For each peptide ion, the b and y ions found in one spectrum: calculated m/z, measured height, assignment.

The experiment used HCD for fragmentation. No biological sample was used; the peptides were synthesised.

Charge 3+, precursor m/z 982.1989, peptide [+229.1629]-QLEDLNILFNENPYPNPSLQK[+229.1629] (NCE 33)
120.081 8 Imm-F
358.229 3 b1
376.276 18 y1
401.255 28 y5++
458.277 3 y6++
471.313 4 b2
504.334 23 y2
506.803 32 y7++
588.335 4 y8++
600.355 8 b3
617.418 10 y3
636.861 11 y9++
693.883 4 y10++
704.450 6 y4
715.382 21 b4
801.503 52 y5
828.466 17 b5
915.546 8 y6
942.509 54 b6
945.502 3 y14++
1012.599 100 y7
1055.593 45 b7
1168.677 32 b8
1175.662 6 y8
1272.715 24 y9
1315.746 13 b9
1386.758 3 y10
1429.789 3 b10
1558.831 3 b11
1672.874 6 b12

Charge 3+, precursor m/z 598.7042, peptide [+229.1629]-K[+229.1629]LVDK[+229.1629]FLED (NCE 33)
263.087 4 y2
294.218 20 b1++
350.760 20 b2++
376.171 2 y3
400.294 41 b3++
457.807 100 b4++
587.428 2 b1
636.436 8 b5++
709.971 6 b6++
766.513 8 b7++
880.498 29 y5
914.608 2 b4
995.525 12 y6
1094.593 6 y7
1207.677 4 y8

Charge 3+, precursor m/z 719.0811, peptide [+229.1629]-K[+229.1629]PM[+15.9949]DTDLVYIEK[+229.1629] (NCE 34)
294.218 21 b1++
309.705 3 y3++
376.276 47 y1
473.775 44 b4++
505.318 87 y2
524.299 4 b5++
581.813 89 b6++
587.428 28 b1
618.402 62 y3
638.355 65 b7++
687.889 83 b8++
769.420 31 b9++
781.466 100 y4
784.908 4 y11++
831.516 3 b3
880.534 25 y5
890.484 5 b11++
993.618 19 y6
1108.645 5 y7
1162.618 4 b6
1209.693 15 y8
1275.702 3 b7
1374.770 3 b8

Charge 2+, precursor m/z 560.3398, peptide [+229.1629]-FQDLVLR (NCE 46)
175.119 52 y1
288.203 6 y2
377.239 13 b1
387.271 4 y3
500.355 28 y4
505.297 11 b2
615.382 3 y5
620.324 100 b3
733.408 23 b4
743.441 3 y6
832.477 4 b5

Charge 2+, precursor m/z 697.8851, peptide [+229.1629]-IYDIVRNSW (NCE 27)
205.097 4 y1
292.129 5 y2
343.254 26 b1
495.303 22 b6++
506.318 6 b2
552.324 12 b7++
562.273 4 y4
595.840 22 b8++
621.345 94 b3
661.342 6 y5
734.429 19 b4
774.426 100 y6
833.497 19 b5
889.453 9 y7
1052.516 48 y8

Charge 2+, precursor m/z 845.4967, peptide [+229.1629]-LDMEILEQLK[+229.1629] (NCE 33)
343.254 39 b1
376.276 74 y1
458.281 100 b2
489.360 35 y2
589.322 20 b3
617.418 43 y3
718.364 59 b4
746.461 37 y4
831.448 57 b5
859.545 44 y5
944.532 34 b6
972.629 24 y6
1073.575 34 b7
1101.672 11 y7
1201.634 23 b8
1232.712 34 y8
1314.718 12 b9
1347.739 21 y9

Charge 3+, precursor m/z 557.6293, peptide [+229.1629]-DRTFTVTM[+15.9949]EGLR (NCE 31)
175.119 100 y1
251.153 33 b2++
301.677 11 b3++
345.224 78 y3
425.735 22 b5++
474.267 33 y4
475.269 33 b6++
525.793 33 b7++
599.310 22 b8++
621.302 22 y5
663.845 67 y11++
692.342 67 b10++
722.350 56 y6
748.884 33 b11++
821.419 22 y7
922.466 11 y8

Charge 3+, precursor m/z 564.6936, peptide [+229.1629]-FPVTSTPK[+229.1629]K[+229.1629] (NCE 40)
376.276 56 y1
377.239 92 b1
415.797 36 y3++
466.321 9 y4++
474.291 5 b2
509.837 11 y5++
560.361 31 y6++
573.360 17 b3
658.421 100 y8++
733.534 4 y2
761.440 10 b5
830.586 37 y3
862.487 10 b6
931.634 9 y4
1018.666 11 y5
1119.714 16 y6
1218.782 4 y7
1315.835 3 y8

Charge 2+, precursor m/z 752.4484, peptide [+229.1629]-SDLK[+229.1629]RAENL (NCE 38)
246.145 2 y2
317.202 15 b1
432.229 69 b2
451.789 5 b4++
480.295 24 y6++
529.840 37 b5++
536.837 100 y7++
545.313 8 b3
565.358 7 b6++
594.351 9 y8++
602.326 10 y5
629.880 68 b7++
686.901 59 b8++
902.571 5 b4
959.584 11 y6
1072.668 29 y7
1187.695 10 y8

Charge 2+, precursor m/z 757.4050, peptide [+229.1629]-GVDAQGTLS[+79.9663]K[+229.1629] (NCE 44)
287.192 50 b1
376.276 22 y1
386.260 20 b2
501.287 100 b3
572.324 19 b4
700.383 17 b5
757.406 9 y4
814.427 5 y5
858.452 6 b7